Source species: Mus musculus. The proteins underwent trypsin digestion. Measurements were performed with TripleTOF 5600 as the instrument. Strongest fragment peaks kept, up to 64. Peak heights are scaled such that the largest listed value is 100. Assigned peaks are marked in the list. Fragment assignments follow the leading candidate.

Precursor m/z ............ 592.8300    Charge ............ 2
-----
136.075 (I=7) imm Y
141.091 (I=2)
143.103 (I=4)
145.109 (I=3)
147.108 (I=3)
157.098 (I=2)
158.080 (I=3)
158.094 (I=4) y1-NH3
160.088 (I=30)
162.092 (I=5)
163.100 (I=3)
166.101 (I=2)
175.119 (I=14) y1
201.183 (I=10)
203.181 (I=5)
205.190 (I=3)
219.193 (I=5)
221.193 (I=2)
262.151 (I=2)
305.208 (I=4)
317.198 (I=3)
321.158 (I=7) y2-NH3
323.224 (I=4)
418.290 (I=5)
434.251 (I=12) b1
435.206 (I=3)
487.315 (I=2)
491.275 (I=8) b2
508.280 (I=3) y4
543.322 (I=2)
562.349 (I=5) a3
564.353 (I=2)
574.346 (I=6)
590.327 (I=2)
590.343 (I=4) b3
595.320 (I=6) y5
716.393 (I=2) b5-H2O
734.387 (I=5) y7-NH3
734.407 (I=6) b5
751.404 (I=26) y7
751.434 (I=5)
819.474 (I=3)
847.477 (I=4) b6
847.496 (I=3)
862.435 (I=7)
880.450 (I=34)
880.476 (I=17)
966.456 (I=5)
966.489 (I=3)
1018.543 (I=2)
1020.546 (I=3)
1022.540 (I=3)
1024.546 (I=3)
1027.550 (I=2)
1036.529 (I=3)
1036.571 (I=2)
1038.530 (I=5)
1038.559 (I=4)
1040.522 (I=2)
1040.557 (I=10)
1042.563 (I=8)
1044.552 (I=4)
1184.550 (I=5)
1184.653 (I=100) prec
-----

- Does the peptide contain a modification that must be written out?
  Yes, an iTRAQ 8-plex tag on the N-terminus.

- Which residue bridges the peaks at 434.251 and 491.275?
  A gap of 57.024 fits glycine (G), residue mass 57.021.

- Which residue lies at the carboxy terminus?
  That is arginine (R).

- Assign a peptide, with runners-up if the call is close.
  [+304.2054]-EGVSGLYR (confident)

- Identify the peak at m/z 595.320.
  m/z 595.320 = y5; the last 5 residues (SGLYR), charge 1+.

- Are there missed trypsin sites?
  None present.

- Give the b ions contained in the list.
  b1, b2, b3, b5 and b6.